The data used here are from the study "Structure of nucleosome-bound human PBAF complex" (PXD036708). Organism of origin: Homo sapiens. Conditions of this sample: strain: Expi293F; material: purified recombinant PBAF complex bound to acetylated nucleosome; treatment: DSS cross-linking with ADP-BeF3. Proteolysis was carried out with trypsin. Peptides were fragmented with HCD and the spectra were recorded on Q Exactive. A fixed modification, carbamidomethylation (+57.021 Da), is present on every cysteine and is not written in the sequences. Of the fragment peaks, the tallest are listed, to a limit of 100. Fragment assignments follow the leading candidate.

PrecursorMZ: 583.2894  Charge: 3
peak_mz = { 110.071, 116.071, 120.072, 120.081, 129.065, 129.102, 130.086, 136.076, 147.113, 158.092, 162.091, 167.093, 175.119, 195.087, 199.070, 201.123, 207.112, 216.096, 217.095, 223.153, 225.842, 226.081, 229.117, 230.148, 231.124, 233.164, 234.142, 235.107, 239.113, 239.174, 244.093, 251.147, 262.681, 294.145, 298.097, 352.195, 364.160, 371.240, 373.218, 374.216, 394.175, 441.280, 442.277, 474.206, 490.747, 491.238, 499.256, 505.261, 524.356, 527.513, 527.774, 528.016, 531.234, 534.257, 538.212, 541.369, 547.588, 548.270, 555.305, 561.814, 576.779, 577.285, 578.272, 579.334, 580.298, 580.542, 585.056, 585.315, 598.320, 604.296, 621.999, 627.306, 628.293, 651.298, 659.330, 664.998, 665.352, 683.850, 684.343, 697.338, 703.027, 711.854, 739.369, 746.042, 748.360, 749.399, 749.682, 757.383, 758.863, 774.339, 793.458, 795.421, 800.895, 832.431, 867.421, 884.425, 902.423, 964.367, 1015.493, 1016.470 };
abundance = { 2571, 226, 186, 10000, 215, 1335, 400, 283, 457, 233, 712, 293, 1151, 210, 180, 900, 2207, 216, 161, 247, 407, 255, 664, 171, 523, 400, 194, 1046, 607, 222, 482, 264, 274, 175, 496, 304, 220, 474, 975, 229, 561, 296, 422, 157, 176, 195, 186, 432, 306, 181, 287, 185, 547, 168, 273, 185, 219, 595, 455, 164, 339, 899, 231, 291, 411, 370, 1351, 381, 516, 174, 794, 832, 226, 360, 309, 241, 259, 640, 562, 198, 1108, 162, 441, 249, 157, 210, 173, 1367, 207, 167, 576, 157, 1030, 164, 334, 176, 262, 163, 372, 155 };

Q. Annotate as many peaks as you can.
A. 147.113 y1+ +K, 234.142 y2+ +S, 394.175 y3+ +C, 531.234 y4+ +H, 659.330 y5+ +K, 902.423 y7+ +QD, 1015.493 y8+ +L, 576.779 y9++ +H, 627.306 y10++ +T, 683.850 y11++ +I, 757.383 y12++ +F, 505.261 y12+++, 800.895 y13++ +S, 235.107 b2+ +FS, 129.102 y1-H2O+, 130.086 y1-NH3+, 499.256 y8-H2O++, 217.095 b2-H2O+, 364.160 b3-H2O+, 207.112 a2+, 577.285 parent-H2O+++, 216.096 internal QD-CO, 239.113 internal TH, 244.093 internal QD, 298.097 internal HC, 352.195 internal ITH, 110.071 imm. H, 120.081 imm. F

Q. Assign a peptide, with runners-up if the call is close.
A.
- FSFITHLQDKHCSK (99%)